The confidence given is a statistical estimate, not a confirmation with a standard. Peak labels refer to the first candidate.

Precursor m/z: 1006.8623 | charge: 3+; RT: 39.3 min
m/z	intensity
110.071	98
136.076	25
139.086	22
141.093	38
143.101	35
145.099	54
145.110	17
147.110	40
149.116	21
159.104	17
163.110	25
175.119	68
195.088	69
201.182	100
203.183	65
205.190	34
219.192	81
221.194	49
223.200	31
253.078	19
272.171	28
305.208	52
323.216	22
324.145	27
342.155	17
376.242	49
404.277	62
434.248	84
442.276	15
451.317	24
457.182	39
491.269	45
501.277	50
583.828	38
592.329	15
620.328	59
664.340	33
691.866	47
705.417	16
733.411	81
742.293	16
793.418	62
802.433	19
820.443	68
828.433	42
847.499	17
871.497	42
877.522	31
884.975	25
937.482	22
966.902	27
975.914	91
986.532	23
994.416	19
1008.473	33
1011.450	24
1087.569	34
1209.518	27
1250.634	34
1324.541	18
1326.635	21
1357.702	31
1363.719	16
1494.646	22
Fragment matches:
175.12 → y(1)
272.17 → y(2)
442.28 → y(4)
871.50 → y(8)
986.53 → y(9)
1087.57 → y(10)
1250.63 → y(11)
1363.72 → y(12)
491.27 → b(2)
583.83 → b(5)++
691.87 → b(7)++
828.43 → b(10)++
884.98 → b(11)++
136.08 → Imm-Y
Interpretation: (itraq8)-ADQK(itraq8)DTDTTALYTDQTSLGLPR (confidence 0.99)
Modified residues: an iTRAQ 8-plex tag on the N-terminus and an iTRAQ 8-plex tag on K4 | Molecular formula: C115[13C]14H212N34[15N]2O46 | Bond coverage: 11 of 21 | Observed mass: 3017.565 Da | Termini: one end was not made by the enzyme | Residues the ladder does not order: A1-D2, Q3-D5, T6-D7, T8-A10, Q15-L18, G19-L20

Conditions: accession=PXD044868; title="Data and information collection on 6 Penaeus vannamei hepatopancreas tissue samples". The biological material was derived from Penaeus vannamei. Shrimp (Penaeus vannamei) were injected with dsRNA against interferon regulatory factor (PvIRF) or control EGFP dsRNA, then infected with white spot syndrome virus 12 h later. Hepatopancreas was collected 12 h after infection, pooled into three subgroups per group, and profiled by iTRAQ quantitative proteomics. Sample conditions: material: hepatopancreas; treatment: white spot syndrome virus infection; time: 12 h post infection. Protease used: trypsin. Note that the instrument was Q Exactive HF.